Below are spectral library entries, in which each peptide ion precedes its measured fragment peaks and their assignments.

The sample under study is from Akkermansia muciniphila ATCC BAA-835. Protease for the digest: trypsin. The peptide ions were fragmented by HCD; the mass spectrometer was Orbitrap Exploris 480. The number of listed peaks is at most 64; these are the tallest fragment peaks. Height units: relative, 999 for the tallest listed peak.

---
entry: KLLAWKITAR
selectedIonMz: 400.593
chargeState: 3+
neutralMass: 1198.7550
masses: [101.107, 120.081, 129.102, 132.081, 157.133, 158.093, 159.092, 173.128, 175.119, 185.129, 187.087, 187.145, 197.165, 199.181, 225.160, 227.176, 229.130, 230.130, 230.647, 242.187, 246.157, 258.124, 270.161, 286.184, 294.696, 298.156, 298.215, 303.176, 315.182, 330.180, 338.244, 347.204, 355.271, 365.223, 371.208, 387.736, 393.739, 394.917, 409.281, 423.253, 426.305, 432.221, 442.280, 443.261, 456.295, 460.288, 479.796, 499.303, 536.337, 541.333, 559.373, 567.366, 584.395, 588.383, 594.374, 595.359, 612.388, 614.372, 615.370, 725.468, 728.450, 740.482, 774.462, 845.501]
heights: [34, 61, 975, 30, 46, 31, 257, 57, 211, 49, 33, 49, 133, 128, 57, 87, 26, 30, 45, 32, 83, 56, 39, 30, 63, 72, 54, 43, 64, 28, 98, 668, 35, 27, 39, 142, 36, 198, 140, 184, 77, 27, 35, 32, 30, 999, 298, 32, 262, 32, 33, 58, 74, 372, 29, 51, 143, 27, 73, 44, 42, 59, 172, 205]
annotation: ["a1", null, null, null, "int LA-CO", "y1-NH3", "imm W", null, "y1", "int LA", null, null, null, "int LL-CO", "b2-NH3", "int LL", "y2-NH3", "int AW-CO", "y4++", "b2", "y2", "int AW", null, "y5-NH3++", "y5++", null, "int LLA", null, "int WK", "y3-NH3", "b3-NH3", "y3", "b3", null, "int LAW", "y6++", null, "parent-NH3+++", "b4-NH3", "y7++", "b4", null, "y4-H2O", "y4-NH3", null, "y4", "y8++", "int LAWK", "y9++", null, null, null, "a5", "y5", "b5-H2O", "b5-NH3", "b5", null, null, null, null, "b6", "y6", "y7"]
Chance of being right: 99%